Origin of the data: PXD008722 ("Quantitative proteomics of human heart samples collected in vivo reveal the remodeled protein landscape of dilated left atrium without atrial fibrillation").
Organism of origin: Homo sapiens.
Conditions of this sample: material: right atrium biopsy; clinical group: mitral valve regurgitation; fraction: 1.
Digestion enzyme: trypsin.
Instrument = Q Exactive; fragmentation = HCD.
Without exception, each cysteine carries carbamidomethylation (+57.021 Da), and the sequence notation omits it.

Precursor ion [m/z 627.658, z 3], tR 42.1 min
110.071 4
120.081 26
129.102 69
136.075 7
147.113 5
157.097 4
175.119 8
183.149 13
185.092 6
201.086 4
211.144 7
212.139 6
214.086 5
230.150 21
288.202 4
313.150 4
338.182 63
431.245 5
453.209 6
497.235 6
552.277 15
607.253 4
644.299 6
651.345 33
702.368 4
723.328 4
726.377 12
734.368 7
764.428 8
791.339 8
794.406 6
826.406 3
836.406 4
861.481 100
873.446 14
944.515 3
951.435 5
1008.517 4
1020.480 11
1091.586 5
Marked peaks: {"175.119": "y1 +R", "338.182": "y2 +Y", "453.209": "y3 +D", "552.277": "y4 +V", "651.345": "y5 +V", "764.428": "y6 +L", "861.481": "y7 +P", "431.245": "y7^2", "1008.517": "y8 +M(+15.99)", "734.368": "y12^2", "826.406": "y14^2 +PS", "230.150": "b2 +TK", "726.377": "b7", "873.446": "b8 +F", "1020.480": "b9 +M(+15.99)", "944.515": "y8-CH4SO", "1091.586": "y9-CH4SO", "702.368": "y12-CH4SO^2", "794.406": "y14-CH4SO^2", "212.139": "b2-H2O", "157.097": "int PS-CO", "183.149": "int PL-CO", "185.092": "int PS", "211.144": "int PL", "313.150": "int PSQ", "497.235": "int PSPSQ", "607.253": "int PSQFM(+15.99)", "644.299": "int PSPSQF", "120.081": "Imm-F", "136.075": "Imm-Y"}
First choice: TKPSPSQFM(+15.99)PLVVDYR - 99%
PTMs: oxidation on M9; Backbone bonds with an ion: 11 of 15; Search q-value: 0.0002; Protein match: Polyribonucleotide nucleotidyltransferase 1, mitochondrial (PNPT1, Q8TCS8)